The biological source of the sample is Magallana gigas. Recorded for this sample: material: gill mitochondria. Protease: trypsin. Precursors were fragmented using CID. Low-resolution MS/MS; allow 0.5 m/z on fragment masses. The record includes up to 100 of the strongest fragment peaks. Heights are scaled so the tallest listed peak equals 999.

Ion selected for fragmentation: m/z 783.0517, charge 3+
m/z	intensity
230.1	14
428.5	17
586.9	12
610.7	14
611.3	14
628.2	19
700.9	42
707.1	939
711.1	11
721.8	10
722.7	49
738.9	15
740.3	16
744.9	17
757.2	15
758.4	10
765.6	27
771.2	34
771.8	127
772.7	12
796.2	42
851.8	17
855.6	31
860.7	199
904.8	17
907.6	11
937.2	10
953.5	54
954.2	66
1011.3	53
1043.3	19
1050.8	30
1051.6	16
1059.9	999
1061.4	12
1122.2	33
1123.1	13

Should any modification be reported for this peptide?
No, none to report.

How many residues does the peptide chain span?
A total of 20 residues.

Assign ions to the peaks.
- 707.1: y18+++
- 722.7: y13++
- 796.2: y14++
- 855.6: y7
- 860.7: y15++
- 953.5: y16++
- 1011.3: y17++
- 1050.8: y18-H2O++
- 1059.9: y18++

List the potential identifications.
1) DNPDWEFGTLFGLPIFHDVK (prob. 99%)

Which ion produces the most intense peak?
For m/z 1059.9, the assignment is y18++: the last 18 residues (PDWEFGTLFGLPIFHDVK), charge 2+.